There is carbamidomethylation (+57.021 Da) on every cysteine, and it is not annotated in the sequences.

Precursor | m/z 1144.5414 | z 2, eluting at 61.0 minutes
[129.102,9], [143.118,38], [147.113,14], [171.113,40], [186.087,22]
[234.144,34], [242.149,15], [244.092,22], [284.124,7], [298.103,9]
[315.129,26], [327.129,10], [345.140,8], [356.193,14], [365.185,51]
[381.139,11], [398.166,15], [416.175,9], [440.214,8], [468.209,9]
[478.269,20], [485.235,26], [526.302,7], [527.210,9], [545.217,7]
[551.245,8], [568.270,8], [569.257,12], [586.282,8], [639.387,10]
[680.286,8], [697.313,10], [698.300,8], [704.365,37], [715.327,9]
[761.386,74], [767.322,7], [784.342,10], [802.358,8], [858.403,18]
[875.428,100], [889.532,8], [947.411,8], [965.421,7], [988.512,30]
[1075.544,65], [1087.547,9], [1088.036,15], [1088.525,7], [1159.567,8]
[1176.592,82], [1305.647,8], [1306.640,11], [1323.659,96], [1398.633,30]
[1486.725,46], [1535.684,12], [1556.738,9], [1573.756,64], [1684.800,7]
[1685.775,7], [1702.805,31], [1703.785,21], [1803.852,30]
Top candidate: AVANETESYFTSINGPEIMSK - 99%
Calculated monoisotopic mass: 2287.0678 Da | Precursor error: +0.2 ppm | Explained intensity: 87% | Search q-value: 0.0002 | Measured neutral mass: 2287.068 Da | Stretches of unproven order: A1-V2, P16-E17
Assigned peaks:
  129.102 y1-H2O
  143.118 a2
  147.113 y1
  171.113 b2
  186.087 AN internal
  234.144 y2
  242.149 b3
  244.092 NE internal
  284.124 GPE internal
  315.129 ANE internal
  327.129 NET-H2O internal
  345.140 NET internal
  356.193 b4
  365.185 y3
  398.166 NGPE internal
  416.175 ANET internal
  468.209 b5-NH3
  478.269 y4
  485.235 b5
  527.210 ESYF internal
  568.270 b6-H2O
  569.257 b6-NH3
  586.282 b6
  697.313 b7-H2O
  698.300 b7-NH3
  704.365 y6
  715.327 b7
  761.386 y7
  784.342 b8-H2O
  802.358 b8
  858.403 y8-NH3
  875.428 y8
  947.411 b9-H2O
  965.421 b9
  988.512 y9
  1075.544 y10
  1159.567 y11-NH3
  1176.592 y11
  1305.647 y12-H2O
  1306.640 y12-NH3
  1323.659 y12
  1486.725 y13
  1556.738 y14-NH3
  1573.756 y14
  1684.800 y15-H2O
  1685.775 y15-NH3
  1702.805 y15
  1803.852 y16

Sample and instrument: The proteins had been digested by trypsin. The instrument in this experiment was Orbitrap Exploris 480; ions were fragmented by HCD.